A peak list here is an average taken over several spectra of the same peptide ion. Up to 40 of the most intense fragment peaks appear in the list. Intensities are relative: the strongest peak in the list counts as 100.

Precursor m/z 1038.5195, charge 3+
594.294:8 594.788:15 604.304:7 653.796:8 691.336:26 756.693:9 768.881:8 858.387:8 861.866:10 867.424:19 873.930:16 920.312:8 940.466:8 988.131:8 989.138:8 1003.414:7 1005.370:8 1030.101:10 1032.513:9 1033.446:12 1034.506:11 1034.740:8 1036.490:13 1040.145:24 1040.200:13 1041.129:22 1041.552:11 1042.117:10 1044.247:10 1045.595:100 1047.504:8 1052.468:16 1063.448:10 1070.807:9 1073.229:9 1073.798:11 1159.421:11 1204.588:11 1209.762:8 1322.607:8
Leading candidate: LRPGGHGIDEATYPAPTPQPAWSVDDLPR [60%]
Fragment annotation: 594.294 b12-NH3++, 867.424 b17++, 873.930 y16++, 1032.513 b10, 1204.588 b12

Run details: This one is from Zea mays. Method used for fragmentation: CID.